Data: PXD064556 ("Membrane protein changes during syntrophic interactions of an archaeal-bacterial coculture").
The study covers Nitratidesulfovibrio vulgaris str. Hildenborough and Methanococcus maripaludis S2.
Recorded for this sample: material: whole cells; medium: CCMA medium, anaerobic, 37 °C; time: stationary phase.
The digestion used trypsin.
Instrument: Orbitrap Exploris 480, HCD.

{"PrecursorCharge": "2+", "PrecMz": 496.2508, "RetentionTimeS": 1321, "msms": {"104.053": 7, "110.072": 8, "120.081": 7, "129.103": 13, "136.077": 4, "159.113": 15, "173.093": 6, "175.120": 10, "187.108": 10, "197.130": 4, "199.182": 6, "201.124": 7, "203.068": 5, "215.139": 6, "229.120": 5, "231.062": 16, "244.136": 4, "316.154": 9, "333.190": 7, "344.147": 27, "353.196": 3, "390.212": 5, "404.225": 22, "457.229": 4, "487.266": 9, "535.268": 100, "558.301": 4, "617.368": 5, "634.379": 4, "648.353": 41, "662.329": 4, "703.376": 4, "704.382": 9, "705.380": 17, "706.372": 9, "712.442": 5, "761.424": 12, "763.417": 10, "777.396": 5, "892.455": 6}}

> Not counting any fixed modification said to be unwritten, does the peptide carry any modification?
No modifications to list.

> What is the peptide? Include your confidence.
DDLIMATGR (confident)

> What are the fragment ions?
535.268: y5, 648.353: y6, 344.147: b3, 404.225: y4, 231.062: b2, 175.120: y1, 316.154: a3, 333.190: y3, 201.124: int DL-CO, 104.053: imm M, 173.093: int AT, 229.120: int DL, 203.068: a2, 457.229: b4

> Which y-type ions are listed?
y1, y3, y4, y5 and y6.

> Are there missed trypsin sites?
It has none.